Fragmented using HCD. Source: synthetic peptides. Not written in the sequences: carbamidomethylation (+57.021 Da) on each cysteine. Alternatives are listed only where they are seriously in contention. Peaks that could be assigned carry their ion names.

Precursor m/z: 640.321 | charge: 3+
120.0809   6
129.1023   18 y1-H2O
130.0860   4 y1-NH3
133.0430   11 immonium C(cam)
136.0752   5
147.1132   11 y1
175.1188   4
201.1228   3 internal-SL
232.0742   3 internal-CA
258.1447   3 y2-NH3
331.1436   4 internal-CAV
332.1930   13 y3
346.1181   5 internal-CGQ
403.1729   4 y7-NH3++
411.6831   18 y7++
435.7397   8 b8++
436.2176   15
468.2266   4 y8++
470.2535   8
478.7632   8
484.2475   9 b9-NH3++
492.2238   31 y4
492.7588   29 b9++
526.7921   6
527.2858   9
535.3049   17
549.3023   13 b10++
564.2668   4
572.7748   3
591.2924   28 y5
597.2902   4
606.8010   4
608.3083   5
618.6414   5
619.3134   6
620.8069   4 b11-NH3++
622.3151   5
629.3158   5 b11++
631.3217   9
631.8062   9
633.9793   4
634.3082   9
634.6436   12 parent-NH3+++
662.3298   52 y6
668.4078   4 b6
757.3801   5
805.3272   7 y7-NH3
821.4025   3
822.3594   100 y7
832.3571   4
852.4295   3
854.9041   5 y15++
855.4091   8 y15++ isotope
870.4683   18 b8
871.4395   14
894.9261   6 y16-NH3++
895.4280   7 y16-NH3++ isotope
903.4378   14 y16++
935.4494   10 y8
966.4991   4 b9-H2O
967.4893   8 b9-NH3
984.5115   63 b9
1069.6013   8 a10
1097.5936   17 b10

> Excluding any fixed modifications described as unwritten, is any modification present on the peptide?
No modifications to list.

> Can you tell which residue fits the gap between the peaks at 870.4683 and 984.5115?
Observed 114.0432, residue mass 114.0429, matched to asparagine (N).

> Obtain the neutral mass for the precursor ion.
The calculation (m/z − 1.00728) × 3 returns 1917.941 Da.

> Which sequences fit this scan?
LPTRSLSDNICAVCGQK
Confidence: very strong, 99%

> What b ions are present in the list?
b6, b8, b9, b10 and b11.